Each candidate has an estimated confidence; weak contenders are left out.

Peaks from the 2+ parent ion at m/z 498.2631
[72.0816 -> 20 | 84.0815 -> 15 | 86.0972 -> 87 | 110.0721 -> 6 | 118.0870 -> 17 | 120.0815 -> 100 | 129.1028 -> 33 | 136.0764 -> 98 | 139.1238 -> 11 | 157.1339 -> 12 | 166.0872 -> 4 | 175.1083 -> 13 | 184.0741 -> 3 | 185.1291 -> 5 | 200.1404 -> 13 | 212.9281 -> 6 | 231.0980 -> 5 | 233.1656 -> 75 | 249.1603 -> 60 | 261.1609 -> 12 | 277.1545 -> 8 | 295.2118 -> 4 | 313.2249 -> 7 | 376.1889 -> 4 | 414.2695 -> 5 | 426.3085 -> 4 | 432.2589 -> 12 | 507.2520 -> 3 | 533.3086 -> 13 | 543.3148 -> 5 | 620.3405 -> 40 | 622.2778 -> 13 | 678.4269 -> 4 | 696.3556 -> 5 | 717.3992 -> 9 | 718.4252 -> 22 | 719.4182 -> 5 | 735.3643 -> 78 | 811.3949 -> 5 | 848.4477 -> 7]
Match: FLDSTGSRL (99%)
Mods: none | Formula: C43H70N12O15 | Monoisotopic mass: 994.5084 Da | Error: +3.3 ppm | Explained intensity: 50% | Bonds covered: 5 of 8 | Protein: eIF5-mimic protein 1 (BZW2, Q9Y6E2) | Protein's organism: Homo sapiens | Observed mass: 994.512 Da
Marked peaks:
[72.0816 -> 20 "unassigned" | 84.0815 -> 15 "unassigned" | 86.0972 -> 87 "Imm-L/I" | 110.0721 -> 6 "unassigned" | 118.0870 -> 17 "unassigned" | 120.0815 -> 100 "Imm-F" | 129.1028 -> 33 "unassigned" | 136.0764 -> 98 "unassigned" | 139.1238 -> 11 "unassigned" | 157.1339 -> 12 "unassigned" | 166.0872 -> 4 "unassigned" | 175.1083 -> 13 "unassigned" | 184.0741 -> 3 "unassigned" | 185.1291 -> 5 "unassigned" | 200.1404 -> 13 "unassigned" | 212.9281 -> 6 "unassigned" | 231.0980 -> 5 "unassigned" | 233.1656 -> 75 "a2" | 249.1603 -> 60 "unassigned" | 261.1609 -> 12 "b2" | 277.1545 -> 8 "unassigned" | 295.2118 -> 4 "unassigned" | 313.2249 -> 7 "unassigned" | 376.1889 -> 4 "b3" | 414.2695 -> 5 "unassigned" | 426.3085 -> 4 "unassigned" | 432.2589 -> 12 "y4" | 507.2520 -> 3 "unassigned" | 533.3086 -> 13 "y5" | 543.3148 -> 5 "unassigned" | 620.3405 -> 40 "y6" | 622.2778 -> 13 "unassigned" | 678.4269 -> 4 "unassigned" | 696.3556 -> 5 "unassigned" | 717.3992 -> 9 "unassigned" | 718.4252 -> 22 "unassigned" | 719.4182 -> 5 "unassigned" | 735.3643 -> 78 "y7" | 811.3949 -> 5 "unassigned" | 848.4477 -> 7 "y8"]

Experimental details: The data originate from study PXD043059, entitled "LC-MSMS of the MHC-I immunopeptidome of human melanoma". Species sampled: Homo sapiens. The sample: extract: MHC class I immunoprecipitated peptides. The peptides were measured without protease digestion. For these measurements the instrument was orbitrap.